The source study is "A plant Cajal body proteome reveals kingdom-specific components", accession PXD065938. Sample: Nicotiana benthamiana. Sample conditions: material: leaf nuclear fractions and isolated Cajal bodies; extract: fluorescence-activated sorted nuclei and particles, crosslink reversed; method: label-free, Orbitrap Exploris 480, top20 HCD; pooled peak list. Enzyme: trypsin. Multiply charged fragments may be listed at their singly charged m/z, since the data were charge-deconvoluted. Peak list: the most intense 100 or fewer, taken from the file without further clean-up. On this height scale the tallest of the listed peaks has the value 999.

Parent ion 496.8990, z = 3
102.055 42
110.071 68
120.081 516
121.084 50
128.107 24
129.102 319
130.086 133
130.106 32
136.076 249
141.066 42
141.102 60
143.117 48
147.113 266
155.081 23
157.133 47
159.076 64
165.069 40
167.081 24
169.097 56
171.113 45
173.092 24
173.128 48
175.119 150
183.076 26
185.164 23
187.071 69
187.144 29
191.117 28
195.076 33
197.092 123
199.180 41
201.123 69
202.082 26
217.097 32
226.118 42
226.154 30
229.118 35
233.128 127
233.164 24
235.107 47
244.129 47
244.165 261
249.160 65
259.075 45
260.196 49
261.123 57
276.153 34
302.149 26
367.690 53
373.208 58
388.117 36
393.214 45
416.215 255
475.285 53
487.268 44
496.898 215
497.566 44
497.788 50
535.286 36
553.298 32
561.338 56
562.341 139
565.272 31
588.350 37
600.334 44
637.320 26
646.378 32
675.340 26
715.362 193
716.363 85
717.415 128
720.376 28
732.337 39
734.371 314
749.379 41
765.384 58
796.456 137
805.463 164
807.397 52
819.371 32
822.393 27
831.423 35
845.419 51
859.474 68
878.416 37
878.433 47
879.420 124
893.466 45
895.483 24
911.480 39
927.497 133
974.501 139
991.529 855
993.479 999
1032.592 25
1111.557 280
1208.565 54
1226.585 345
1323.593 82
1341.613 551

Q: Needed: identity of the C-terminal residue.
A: Arginine, symbol R.

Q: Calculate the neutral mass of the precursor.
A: That works out to 1487.675 Da: (m/z − 1.00728) × 3.

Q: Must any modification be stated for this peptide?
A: No modification to report.

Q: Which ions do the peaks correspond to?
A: 175.12 [y1 +R], 588.35 [y5], 859.47 [y7 +RD], 974.50 [y8 +D], 1111.56 [y9 +H], 1226.59 [y10 +D], 1341.61 [y11 +D], 1208.57 [y10-H2O], 1323.59 [y11-H2O], 235.11 [a2], 496.90 [precursor^3+], 110.07 [H immonium], 120.08 [F immonium], 121.08 [F immonium isotope]

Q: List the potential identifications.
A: FDDHDRDSVNLR
Reliability: very high, 99%

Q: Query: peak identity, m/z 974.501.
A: Assignment for m/z 974.501: y8, i.e. the last 8 residues (DRDSVNLR), charge 1+.

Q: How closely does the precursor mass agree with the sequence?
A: Calculated m/z 496.8990 implies an error of -0.1 ppm.